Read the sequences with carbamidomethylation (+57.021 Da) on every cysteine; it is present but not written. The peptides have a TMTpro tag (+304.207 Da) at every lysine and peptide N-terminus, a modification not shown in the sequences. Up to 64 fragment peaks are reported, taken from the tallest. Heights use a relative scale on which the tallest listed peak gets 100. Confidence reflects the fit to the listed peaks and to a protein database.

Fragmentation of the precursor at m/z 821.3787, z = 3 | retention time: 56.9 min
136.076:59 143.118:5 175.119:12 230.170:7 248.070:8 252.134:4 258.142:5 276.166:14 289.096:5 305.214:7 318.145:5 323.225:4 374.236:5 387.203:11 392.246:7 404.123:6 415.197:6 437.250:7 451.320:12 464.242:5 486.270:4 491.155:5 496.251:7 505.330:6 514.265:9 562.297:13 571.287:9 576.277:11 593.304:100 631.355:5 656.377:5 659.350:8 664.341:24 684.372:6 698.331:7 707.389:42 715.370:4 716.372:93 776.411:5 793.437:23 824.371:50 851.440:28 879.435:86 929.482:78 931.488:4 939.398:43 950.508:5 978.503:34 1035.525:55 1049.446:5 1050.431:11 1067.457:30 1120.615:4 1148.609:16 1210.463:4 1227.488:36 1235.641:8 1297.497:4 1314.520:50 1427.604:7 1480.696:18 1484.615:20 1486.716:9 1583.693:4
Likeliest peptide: CPPGYVGLSCQDCAPGYTR [99%]
Chemical formula: C98[13C]7H161N27[15N]2O33S3; Intensity explained: 77%; Taxon: Rattus norvegicus; Neutral mass: 2461.114 Da
Ions assigned:
136.076 59 Y immonium
143.118 5 ?
175.119 12 y1
230.170 7 ?
248.070 8 SC internal
252.134 4 PPG internal
258.142 5 ?
276.166 14 y2
289.096 5 CQ internal
305.214 7 tag ion
318.145 5 PGY internal
323.225 4 ?
374.236 5 ?
387.203 11 ?
392.246 7 ?
404.123 6 CQD internal
415.197 6 PPGY internal
437.250 7 a1
451.320 12 ?
464.242 5 ?
486.270 4 ?
491.155 5 SCQD internal
496.251 7 y4
505.330 6 ?
514.265 9 PPGYV internal
562.297 13 b2
571.287 9 PPGYVG internal
576.277 11 y5-NH3
593.304 100 y5
631.355 5 a3
656.377 5 ?
659.350 8 b3
664.341 24 y6
684.372 6 ?
698.331 7 ?
707.389 42 ?
715.370 4 ?
716.372 93 b4
776.411 5 ?
793.437 23 ?
824.371 50 y7
851.440 28 a5
879.435 86 b5
929.482 78 ?
931.488 4 ?
939.398 43 y8
950.508 5 a6
978.503 34 b6
1035.525 55 b7
1049.446 5 y9-H2O
1050.431 11 y9-NH3
1067.457 30 y9
1120.615 4 a8
1148.609 16 b8
1210.463 4 y10-NH3
1227.488 36 y10
1235.641 8 b9
1297.497 4 y11-NH3
1314.520 50 y11
1427.604 7 y12
1480.696 18 ?
1484.615 20 y13
1486.716 9 ?
1583.693 4 y14

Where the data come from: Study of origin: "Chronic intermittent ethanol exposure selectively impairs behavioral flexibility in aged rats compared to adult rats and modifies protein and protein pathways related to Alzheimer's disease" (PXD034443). The origin of the sample is Rattus norvegicus. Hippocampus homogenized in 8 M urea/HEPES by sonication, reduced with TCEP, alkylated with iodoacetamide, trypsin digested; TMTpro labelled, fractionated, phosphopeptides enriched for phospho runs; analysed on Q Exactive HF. Recorded for this sample: material: hippocampus; time: young adult (8 weeks old at start); tmt mix: ethanol gavage and water gavage rats; fraction: 23. The enzyme used for digestion was trypsin. Acquired on Q Exactive HF.